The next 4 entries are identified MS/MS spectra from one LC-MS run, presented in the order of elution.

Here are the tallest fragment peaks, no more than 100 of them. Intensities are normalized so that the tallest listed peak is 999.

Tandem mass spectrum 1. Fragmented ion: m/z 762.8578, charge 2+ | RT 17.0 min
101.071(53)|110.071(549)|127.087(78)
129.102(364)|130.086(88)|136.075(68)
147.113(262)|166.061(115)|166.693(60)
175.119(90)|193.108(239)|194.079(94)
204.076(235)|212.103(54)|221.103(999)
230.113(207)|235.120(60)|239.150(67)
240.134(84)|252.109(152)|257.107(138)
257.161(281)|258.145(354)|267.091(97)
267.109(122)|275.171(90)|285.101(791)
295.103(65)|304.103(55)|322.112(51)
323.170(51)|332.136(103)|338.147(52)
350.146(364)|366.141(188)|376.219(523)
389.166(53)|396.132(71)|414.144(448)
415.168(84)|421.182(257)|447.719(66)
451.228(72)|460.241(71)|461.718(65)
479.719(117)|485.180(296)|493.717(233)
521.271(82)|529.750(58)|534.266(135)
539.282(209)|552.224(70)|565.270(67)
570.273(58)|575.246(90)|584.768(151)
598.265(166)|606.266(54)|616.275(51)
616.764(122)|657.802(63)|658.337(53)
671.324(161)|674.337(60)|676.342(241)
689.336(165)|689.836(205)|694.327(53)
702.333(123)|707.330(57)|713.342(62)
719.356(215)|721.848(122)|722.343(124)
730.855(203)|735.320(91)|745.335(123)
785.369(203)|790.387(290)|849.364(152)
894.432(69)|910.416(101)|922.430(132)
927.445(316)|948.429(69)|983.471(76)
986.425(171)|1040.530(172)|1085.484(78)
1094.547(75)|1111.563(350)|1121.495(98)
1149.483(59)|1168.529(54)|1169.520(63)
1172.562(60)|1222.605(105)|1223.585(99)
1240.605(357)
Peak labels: 147.113 y1 | 275.171 y2 | 376.219 y3 | 539.282 y4 | 676.342 y5 | 790.387 y6 | 927.445 y7 | 1040.530 y8 | 1111.563 y9 | 1240.605 y10 | 689.336 y11²⁺ | 285.101 b2 | 414.144 b3 | 485.180 b4 | 598.265 b5 | 735.320 b6 | 849.364 b7 | 986.425 b8 | 493.717 b8²⁺ | 1149.483 b9 | 575.246 b9²⁺ | 129.102 y1-H2O | 130.086 y1-NH3 | 257.161 y2-H2O | 258.145 y2-NH3 | 521.271 y4-H2O | 910.416 y7-NH3 | 1094.547 y9-NH3 | 1222.605 y10-H2O | 1223.585 y10-NH3 | 221.103 b2-CH4SO | 267.091 b2-H2O | 350.146 b3-CH4SO | 396.132 b3-H2O | 421.182 b4-CH4SO | 534.266 b5-CH4SO | 671.324 b6-CH4SO | 785.369 b7-CH4SO | 922.430 b8-CH4SO | 1085.484 b9-CH4SO | 616.764 b10-H2O²⁺ | 257.107 a2 | 570.273 a5 | 707.330 a6 | 1121.495 a9 | 730.855 precursor-CH4SO²⁺ | 212.103 int. TQ-H2O | 230.113 int. TQ | 252.109 int. HN | 267.109 int. HE | 338.147 int. HEA | 389.166 int. HNH | 451.228 int. HEAL | 101.071 Imm-Q | 110.071 Imm-H | 136.075 Imm-Y | 689.836 y11²⁺ isotope
What it could be:
1. M(+15.99)HEALHNHYTQK - 99%
Chemical formula: C65H97N21O20S
Precursor mass error: +4.7 ppm
Precursor neutral mass: 1523.701 Da
Order taken from the database: none

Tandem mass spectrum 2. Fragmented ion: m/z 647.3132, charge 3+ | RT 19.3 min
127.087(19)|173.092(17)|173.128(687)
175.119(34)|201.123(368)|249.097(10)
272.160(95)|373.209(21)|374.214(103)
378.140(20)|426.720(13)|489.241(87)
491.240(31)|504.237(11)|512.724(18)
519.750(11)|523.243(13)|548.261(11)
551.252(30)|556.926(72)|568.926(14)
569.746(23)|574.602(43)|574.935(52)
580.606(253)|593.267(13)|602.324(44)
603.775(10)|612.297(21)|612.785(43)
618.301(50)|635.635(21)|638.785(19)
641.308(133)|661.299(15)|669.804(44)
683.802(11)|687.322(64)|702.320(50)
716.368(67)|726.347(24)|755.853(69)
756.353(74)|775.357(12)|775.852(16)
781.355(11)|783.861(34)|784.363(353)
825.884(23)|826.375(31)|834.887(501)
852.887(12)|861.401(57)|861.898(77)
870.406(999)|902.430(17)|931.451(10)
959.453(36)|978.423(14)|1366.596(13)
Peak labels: 175.119 y1 | 374.214 y3 | 489.241 y4 | 602.324 y5 | 716.368 y6 | 902.430 y8 | 959.453 y9 | 687.322 y12²⁺ | 755.853 y13²⁺ | 784.363 y14²⁺ | 834.887 y15²⁺ | 556.926 y15³⁺ | 870.406 y16²⁺ | 580.606 y16³⁺ | 618.301 y17³⁺ | 201.123 b2 | 272.160 b3 | 373.209 b4 | 426.720 b8²⁺ | 491.240 b9²⁺ | 519.750 b10²⁺ | 548.261 b11²⁺ | 612.785 b12²⁺ | 669.804 b13²⁺ | 726.347 b14²⁺ | 783.861 b15²⁺ | 775.852 y14-NH3²⁺ | 825.884 y15-H2O²⁺ | 826.375 y15-NH3²⁺ | 861.401 y16-H2O²⁺ | 861.898 y16-NH3²⁺ | 603.775 b12-H2O²⁺ | 173.128 a2 | 641.308 precursor-H2O³⁺ | 173.092 int. AT | 756.353 y13²⁺ isotope
What it could be:
1. SLATGHREEGGENLDQAR - 99%
Chemical formula: C77H126N28O31
Precursor mass error: +1.7 ppm
Protein: Annexin A6 (ANXA6, P08133)
Precursor neutral mass: 1938.918 Da
Order taken from the database: R7-E8, Q16-A17

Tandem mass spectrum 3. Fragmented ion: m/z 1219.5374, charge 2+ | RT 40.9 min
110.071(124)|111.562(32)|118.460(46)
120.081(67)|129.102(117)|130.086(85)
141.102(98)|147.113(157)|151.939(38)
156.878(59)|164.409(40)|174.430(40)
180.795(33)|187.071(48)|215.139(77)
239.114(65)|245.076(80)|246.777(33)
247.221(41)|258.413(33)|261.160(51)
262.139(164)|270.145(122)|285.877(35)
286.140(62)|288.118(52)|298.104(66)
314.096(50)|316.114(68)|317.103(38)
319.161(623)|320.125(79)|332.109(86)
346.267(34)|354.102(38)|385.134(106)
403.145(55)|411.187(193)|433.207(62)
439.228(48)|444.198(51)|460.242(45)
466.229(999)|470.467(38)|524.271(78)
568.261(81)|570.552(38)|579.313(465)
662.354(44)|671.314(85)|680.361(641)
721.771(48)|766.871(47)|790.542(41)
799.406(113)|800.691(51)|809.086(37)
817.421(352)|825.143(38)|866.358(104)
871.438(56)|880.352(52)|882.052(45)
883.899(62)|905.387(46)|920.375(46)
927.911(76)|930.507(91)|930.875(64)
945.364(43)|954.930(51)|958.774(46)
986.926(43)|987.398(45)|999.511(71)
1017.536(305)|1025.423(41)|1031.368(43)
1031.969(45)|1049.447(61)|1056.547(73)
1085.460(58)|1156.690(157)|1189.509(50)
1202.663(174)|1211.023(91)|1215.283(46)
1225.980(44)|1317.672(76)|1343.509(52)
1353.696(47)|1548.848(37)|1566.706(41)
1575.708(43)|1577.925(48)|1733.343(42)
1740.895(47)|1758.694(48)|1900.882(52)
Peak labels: 147.113 y1 | 262.139 y2 | 319.161 y3 | 466.229 y4 | 579.313 y5 | 680.361 y6 | 817.421 y7 | 930.507 y8 | 1017.536 y9 | 1758.694 b15 | 986.926 b17²⁺ | 129.102 y1-H2O | 130.086 y1-NH3 | 662.354 y6-H2O | 799.406 y7-H2O | 1211.023 precursor-NH3²⁺ | 187.071 int. AD | 215.139 int. TL | 239.114 int. HT | 245.076 int. DE | 261.160 int. LF | 286.140 int. VAD | 288.118 int. ESA | 298.104 int. ADE-H2O | 314.096 int. DES-H2O | 316.114 int. ADE | 320.125 int. FGD | 332.109 int. DES | 403.145 int. ADES | 433.207 int. LFGD | 439.228 int. SLHT | 110.071 Imm-H | 120.081 Imm-F
What it could be:
1. (+42.01)-C(+57.02)VADESAENC(+57.02)DKSLHTLFGDK - 90%
Chemical formula: C100H156N28O39S2
Precursor mass error: +3.1 ppm
Protein: Albumin (ALB, P02768)
Precursor neutral mass: 2437.060 Da
Order taken from the database: C1-K12

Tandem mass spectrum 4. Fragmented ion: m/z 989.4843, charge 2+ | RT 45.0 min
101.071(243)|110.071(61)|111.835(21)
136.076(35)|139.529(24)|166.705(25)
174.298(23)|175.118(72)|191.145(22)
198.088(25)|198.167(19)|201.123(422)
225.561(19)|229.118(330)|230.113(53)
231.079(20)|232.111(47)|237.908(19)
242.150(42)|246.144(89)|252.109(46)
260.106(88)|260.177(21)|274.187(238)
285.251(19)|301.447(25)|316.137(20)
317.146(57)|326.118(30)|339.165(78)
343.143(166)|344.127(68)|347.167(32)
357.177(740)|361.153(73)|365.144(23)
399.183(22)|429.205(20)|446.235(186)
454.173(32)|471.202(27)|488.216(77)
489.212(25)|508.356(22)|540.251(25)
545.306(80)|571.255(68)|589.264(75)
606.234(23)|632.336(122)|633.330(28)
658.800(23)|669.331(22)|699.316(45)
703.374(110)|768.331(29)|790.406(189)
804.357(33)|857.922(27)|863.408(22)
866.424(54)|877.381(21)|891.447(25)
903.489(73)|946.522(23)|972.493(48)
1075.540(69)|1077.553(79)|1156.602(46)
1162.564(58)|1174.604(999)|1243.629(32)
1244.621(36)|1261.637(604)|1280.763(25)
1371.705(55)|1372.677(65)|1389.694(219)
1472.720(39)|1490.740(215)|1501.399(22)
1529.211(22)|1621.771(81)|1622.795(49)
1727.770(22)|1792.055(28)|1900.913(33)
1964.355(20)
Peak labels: 274.187 y2 | 446.235 y4 | 545.306 y5 | 632.336 y6 | 703.374 y7 | 790.406 y8 | 903.489 y9 | 1077.553 y11 | 1174.604 y12 | 1261.637 y13 | 1389.694 y14 | 1490.740 y15 | 1621.771 y16 | 229.118 b2 | 357.177 b3 | 488.216 b4 | 589.264 b5 | 804.357 b7 | 429.205 y4-NH3 | 1156.602 y12-H2O | 1243.629 y13-H2O | 1244.621 y13-NH3 | 1372.677 y14-NH3 | 1472.720 y15-H2O | 866.424 y17-H2O²⁺ | 339.165 b3-H2O | 571.255 b5-H2O | 699.316 b6-H2O | 201.123 a2 | 230.113 int. TQ | 232.111 int. QM-CO | 242.150 int. IQ | 260.106 int. QM | 317.146 int. TQS | 343.143 int. QMT-H2O | 361.153 int. QMT | 489.212 int. QMTQ | 101.071 Imm-Q
What it could be:
1. DIQMTQSPSSLSASVGDRV - 99%
Chemical formula: C80H136N24O32S
Precursor mass error: +3.4 ppm
Precursor neutral mass: 1976.954 Da
Order taken from the database: D1-I2, G16-D17, R18-V19

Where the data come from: The sample was taken from Homo sapiens. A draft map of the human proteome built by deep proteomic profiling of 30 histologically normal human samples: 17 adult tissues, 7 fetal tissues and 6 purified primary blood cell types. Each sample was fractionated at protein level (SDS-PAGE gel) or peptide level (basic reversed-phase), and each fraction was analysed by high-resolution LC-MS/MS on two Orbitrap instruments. Conditions of this sample: clinical group: histologically normal; time: adult; material: lung; extract: basic reversed-phase peptide fractionation; method: basic reversed-phase fractionation, LTQ Orbitrap Velos; fraction: 03. Fragmentation was carried out by HCD.